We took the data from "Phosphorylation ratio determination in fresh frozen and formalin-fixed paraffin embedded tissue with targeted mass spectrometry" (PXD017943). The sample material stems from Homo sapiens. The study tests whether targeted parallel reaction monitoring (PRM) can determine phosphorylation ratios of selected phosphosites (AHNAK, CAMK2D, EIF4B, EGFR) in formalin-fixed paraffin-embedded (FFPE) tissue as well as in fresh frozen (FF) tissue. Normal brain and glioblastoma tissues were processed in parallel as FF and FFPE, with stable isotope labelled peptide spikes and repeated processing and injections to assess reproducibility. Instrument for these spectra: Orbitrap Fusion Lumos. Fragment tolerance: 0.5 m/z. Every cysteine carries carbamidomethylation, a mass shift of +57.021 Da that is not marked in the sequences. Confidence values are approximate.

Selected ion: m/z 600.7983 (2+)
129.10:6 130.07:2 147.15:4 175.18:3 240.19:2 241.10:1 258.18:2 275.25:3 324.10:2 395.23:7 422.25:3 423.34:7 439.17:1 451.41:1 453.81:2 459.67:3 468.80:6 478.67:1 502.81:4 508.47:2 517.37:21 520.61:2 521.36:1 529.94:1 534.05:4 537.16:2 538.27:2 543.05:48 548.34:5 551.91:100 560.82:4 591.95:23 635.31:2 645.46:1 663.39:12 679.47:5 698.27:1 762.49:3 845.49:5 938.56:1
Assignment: EPIYT(ph)ELKK
Match probability: 70%
Not ruled out: KET(ph)FRSPQK (confidence 10%); other (confidence 20%)
Measured neutral mass: 1199.582 Da
Fragment matches (first sequence): 147.15 (y1) | 275.25 (y2) | 517.37 (y4) | 129.10 (y1-H2O) | 551.91 (precursor-H3PO4++) | 591.95 (precursor-H2O++)